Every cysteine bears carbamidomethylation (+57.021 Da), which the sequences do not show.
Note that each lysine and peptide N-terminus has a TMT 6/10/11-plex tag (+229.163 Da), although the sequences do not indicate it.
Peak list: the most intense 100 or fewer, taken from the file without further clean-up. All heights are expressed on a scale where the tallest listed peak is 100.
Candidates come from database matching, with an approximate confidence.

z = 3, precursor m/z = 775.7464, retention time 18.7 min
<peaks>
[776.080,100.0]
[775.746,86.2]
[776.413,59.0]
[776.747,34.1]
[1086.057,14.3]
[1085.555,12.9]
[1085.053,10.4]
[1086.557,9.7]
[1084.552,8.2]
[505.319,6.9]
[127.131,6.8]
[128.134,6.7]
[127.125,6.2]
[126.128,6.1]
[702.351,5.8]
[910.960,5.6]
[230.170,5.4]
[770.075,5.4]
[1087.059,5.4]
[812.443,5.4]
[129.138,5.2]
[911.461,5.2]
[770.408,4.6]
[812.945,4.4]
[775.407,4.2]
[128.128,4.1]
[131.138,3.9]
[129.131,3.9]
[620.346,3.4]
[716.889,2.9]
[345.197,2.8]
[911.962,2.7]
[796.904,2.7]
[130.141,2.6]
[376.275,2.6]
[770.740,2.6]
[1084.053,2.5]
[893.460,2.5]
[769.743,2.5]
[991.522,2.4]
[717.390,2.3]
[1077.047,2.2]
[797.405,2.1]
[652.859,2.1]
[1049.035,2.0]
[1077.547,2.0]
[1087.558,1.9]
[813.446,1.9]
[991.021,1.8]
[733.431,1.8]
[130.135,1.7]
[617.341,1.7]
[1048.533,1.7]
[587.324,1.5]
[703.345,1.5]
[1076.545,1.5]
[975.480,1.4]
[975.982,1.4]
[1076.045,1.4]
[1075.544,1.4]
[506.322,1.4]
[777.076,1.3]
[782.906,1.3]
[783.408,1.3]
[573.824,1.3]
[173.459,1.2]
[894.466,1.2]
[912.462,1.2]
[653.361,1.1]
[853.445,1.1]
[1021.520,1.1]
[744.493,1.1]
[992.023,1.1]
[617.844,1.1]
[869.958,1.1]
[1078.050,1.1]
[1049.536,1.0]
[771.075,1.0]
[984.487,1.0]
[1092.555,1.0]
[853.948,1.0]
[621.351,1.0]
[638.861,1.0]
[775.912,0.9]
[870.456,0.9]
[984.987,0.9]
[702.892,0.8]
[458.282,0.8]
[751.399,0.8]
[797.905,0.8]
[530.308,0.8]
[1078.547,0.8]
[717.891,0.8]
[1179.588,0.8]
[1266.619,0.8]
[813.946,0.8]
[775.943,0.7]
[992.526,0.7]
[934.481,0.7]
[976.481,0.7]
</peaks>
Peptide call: DLEDKSSAQCIDEK (almost certain)
Mods: only the fixed ones | Chemical formula: C89[13C]12H168N21[15N]3O35S | Calculated monoisotopic mass: 2324.2138 Da | Explained intensity: 82% | Protein match: Tektin-5 (TEKT5, Q96M29) | Location: 252-265 | Measured neutral mass: 2324.217 Da | Stretches of unproven order: none
Peak identities:
- 126.128: reporter
- 127.125: reporter
- 127.131: reporter
- 128.128: reporter
- 128.134: reporter
- 129.131: reporter
- 129.138: reporter
- 130.135: reporter
- 130.141: reporter
- 131.138: reporter
- 230.170: cleaved tag
- 345.197: b1
- 376.275: y1
- 458.282: b2
- 505.319: y2
- 506.322: y2 isotope
- 530.308: b5++
- 573.824: b6++
- 587.324: b3
- 617.341: b7++
- 617.844: b7++ isotope
- 620.346: y3
- 621.351: y3 isotope
- 652.859: b8++
- 653.361: b8++ isotope
- 702.351: b4
- 716.889: b9++
- 717.390: b9++ isotope
- 717.891: b9++ 2nd isotope
- 733.431: y4
- 769.743: precursor-H2O+++
- 770.075: precursor-NH3+++
- 770.408: precursor-NH3+++ isotope
- 770.740: precursor-NH3+++ 2nd isotope
- 771.075: precursor-NH3+++ 3rd isotope
- 775.746: precursor+++
- 776.080: precursor+++ isotope
- 776.413: precursor+++ 2nd isotope
- 776.747: precursor+++ 3rd isotope
- 796.904: b10++
- 797.405: b10++ isotope
- 797.905: b10++ 2nd isotope
- 812.443: y10++
- 812.945: y10++ isotope
- 813.446: y10++ 2nd isotope
- 813.946: y10++ 3rd isotope
- 853.445: b11++
- 853.948: b11++ isotope
- 869.958: y11++
- 870.456: y11++ isotope
- 893.460: y5
- 894.466: y5 isotope
- 910.960: b12++
- 911.461: b12++ isotope
- 911.962: b12++ 2nd isotope
- 912.462: b12++ 3rd isotope
- 934.481: y12++
- 975.480: b13++
- 975.982: b13++ isotope
- 976.481: b13++ 2nd isotope
- 991.021: y13++
- 991.522: y13++ isotope
- 992.023: y13++ 2nd isotope
- 992.526: y13++ 3rd isotope
- 1021.520: y6
- 1092.555: y7
- 1179.588: y8
- 1266.619: y9

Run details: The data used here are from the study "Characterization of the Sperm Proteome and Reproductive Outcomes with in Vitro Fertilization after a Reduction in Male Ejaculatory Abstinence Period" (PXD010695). The origin of the sample is Homo sapiens. Conditions of this sample: material: sperm from semen; clinical group: normal. Proteolysis was carried out with trypsin. Spectra were recorded on Orbitrap Fusion using HCD fragmentation.